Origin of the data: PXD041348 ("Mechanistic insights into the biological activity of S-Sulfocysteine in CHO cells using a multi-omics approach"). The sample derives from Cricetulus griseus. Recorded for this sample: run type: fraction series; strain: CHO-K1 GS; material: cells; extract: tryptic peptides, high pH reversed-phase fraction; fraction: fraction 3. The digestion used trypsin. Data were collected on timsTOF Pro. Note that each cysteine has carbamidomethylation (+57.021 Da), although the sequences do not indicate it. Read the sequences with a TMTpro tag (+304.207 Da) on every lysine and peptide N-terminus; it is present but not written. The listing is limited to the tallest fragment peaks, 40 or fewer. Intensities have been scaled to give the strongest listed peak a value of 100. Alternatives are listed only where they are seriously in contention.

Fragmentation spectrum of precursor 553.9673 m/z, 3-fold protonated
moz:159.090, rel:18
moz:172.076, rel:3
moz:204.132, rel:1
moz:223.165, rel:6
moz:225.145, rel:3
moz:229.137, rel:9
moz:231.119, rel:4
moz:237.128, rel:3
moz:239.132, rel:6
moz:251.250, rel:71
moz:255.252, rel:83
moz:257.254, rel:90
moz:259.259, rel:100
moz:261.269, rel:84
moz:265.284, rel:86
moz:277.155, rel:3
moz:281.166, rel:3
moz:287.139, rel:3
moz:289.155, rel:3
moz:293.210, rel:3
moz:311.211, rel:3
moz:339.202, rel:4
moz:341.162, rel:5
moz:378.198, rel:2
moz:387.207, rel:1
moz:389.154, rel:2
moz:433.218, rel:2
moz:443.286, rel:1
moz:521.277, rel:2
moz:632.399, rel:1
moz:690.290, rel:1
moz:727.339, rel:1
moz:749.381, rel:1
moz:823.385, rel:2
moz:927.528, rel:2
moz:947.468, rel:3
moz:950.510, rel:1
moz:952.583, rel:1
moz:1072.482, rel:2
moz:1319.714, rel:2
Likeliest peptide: TDRWDSSGK - 0.60 or none of these - 0.40
Marked peaks: {"imm(W)": 159.09, "b3^2": 339.20}